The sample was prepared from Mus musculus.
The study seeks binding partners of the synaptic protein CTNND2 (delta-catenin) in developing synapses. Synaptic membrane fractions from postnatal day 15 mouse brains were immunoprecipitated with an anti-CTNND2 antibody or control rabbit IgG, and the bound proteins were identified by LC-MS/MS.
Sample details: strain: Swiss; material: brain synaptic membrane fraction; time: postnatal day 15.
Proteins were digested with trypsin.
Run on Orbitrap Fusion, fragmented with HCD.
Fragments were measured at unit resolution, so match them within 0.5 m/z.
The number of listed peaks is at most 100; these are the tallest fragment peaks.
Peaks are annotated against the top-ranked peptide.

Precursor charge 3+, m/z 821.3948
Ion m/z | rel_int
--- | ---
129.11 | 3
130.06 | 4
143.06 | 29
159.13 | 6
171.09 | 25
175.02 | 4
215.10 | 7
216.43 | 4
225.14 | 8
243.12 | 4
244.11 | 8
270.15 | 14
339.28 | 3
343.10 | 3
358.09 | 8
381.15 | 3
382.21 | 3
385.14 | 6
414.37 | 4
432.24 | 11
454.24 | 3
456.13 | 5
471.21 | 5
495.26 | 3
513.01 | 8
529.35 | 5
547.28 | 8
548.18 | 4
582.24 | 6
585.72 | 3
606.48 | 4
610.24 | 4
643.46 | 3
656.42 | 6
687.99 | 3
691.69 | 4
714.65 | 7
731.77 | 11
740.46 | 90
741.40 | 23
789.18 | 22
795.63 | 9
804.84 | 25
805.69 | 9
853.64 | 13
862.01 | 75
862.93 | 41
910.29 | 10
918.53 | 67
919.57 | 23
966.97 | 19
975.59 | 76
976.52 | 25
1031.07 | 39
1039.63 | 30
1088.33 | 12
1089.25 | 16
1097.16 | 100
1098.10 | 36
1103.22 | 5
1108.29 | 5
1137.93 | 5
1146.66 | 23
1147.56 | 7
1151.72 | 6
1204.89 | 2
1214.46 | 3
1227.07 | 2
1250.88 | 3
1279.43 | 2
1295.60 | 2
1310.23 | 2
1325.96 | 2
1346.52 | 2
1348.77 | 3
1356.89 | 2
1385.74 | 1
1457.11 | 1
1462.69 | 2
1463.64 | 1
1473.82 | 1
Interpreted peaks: 175.02 y1 +R | 432.24 y3 +RT | 547.28 y4 +D | 382.21 y6^2 +TD | 910.29 y7 +F | 656.42 y10^2 +TWN | 804.84 y13^2 +EPA | 862.01 y14^2 +N | 918.53 y15^2 +L | 975.59 y16^2 +N | 1039.63 y17^2 +Q | 1097.16 y18^2 +D | 1146.66 y19^2 +V | 171.09 b2 +GL | 270.15 b3 +V | 385.14 b4 +D | 529.35 y4-H2O | 1462.69 y12-NH3 | 495.26 b5-H2O | 610.24 b6-NH3 | 143.06 a2 | 740.46 y12^2 or b7 | 159.13 Imm-W | 1463.64 y12-NH3 iso1
Top hit: GLVDQNLNEPATWNFTDDRTR - 99%
Mods: none; Molecular formula: C105H160N32O37; Calculated mass: 2461.1622 Da; Share of listed intensity explained: 57%; Cleavages seen: 13 of 20; Protein: A-kinase anchor protein 9 (Akap9, Q70FJ1); Species: Mus musculus; Residues whose order the peaks leave open: G1-L2, E9-A11, T12-N14, T16-D17, R19-T20